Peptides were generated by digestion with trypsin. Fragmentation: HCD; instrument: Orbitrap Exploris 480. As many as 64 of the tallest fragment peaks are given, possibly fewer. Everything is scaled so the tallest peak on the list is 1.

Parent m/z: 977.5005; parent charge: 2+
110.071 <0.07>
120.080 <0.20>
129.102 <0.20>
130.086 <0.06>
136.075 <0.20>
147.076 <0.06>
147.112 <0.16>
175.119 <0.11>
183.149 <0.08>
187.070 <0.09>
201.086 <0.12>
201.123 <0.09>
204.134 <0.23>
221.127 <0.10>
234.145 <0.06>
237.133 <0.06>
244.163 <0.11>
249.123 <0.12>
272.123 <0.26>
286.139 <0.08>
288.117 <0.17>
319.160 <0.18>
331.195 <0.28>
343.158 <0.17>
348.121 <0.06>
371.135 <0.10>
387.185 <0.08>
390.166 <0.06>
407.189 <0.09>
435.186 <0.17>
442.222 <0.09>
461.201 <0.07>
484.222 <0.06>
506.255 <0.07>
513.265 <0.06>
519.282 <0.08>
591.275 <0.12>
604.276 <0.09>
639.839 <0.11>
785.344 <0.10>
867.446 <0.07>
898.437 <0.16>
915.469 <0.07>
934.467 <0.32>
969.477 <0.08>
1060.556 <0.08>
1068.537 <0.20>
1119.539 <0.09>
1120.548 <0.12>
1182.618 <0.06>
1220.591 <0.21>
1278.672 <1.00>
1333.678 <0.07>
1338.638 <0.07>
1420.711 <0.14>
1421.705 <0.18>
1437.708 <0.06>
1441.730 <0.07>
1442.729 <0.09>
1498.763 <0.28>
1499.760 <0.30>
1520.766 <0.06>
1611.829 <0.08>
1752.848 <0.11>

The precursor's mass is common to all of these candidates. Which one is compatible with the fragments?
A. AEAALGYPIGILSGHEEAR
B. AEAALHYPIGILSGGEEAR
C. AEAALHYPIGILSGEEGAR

Option A: AEAALGYPIGILSGHEEAR.

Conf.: very strong, 99%
Interpreted peaks: 1278.67 y_12 | 1499.76 y_14+i | 1498.76 y_14 | 272.12 b_3 | 136.08 imm. Y | 1068.54 y_10 | 343.16 b_4 | 898.44 y_8 | 201.09 b_2 | 639.84 y_12²⁺ | 175.12 y_1 | 785.34 y_7 | 1442.73 y_13+i | 1611.83 y_15 | 110.07 imm. H | 1441.73 y_13 | 506.26 y_9²⁺ | 513.27 b_6